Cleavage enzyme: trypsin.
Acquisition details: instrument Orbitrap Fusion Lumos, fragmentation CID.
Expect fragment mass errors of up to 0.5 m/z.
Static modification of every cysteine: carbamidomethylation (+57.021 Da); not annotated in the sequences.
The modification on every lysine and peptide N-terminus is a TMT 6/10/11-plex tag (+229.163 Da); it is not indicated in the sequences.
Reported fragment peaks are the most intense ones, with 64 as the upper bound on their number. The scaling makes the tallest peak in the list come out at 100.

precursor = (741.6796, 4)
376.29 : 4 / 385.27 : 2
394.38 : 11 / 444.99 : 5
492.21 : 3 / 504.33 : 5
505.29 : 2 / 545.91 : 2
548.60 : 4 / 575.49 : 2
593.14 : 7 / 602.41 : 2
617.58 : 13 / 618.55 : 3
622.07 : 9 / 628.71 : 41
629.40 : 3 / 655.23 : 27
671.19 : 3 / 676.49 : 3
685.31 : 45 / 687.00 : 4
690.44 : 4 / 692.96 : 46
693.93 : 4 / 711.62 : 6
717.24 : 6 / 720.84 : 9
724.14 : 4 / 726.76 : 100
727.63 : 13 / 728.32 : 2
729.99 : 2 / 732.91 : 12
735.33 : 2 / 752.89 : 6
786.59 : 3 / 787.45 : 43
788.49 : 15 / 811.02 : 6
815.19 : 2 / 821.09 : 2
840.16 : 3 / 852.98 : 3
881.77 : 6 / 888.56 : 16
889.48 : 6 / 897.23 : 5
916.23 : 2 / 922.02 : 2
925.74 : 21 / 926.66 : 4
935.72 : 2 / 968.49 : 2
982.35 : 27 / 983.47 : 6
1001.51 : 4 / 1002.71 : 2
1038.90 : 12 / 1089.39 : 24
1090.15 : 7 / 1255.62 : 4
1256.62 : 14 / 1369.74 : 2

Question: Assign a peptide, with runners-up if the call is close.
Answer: ERPISLGIFPLPAGDGLLTPDAQK
Match probability: 0.99
Alternative assignments: none in contention

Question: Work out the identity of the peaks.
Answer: [(376.29, "y1"), (504.33, "y2"), (575.49, "y3"), (690.44, "y4"), (787.45, "y5"), (394.38, "y5^2+"), (888.56, "y6"), (444.99, "y6^2+"), (1001.51, "y7"), (548.60, "b8^2+"), (622.07, "b9^2+"), (811.02, "b13^2+"), (897.23, "b15^2+"), (982.35, "b17^2+"), (1038.90, "b18^2+"), (1089.39, "b19^2+"), (726.76, "b11^2+ or b19^3+"), (925.74, "b16^2+ or b6"), (505.29, "y2 isotope"), (788.49, "y5 isotope"), (889.48, "y6 isotope")]

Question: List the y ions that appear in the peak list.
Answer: y1, y2, y3, y4, y5, y6 and y7.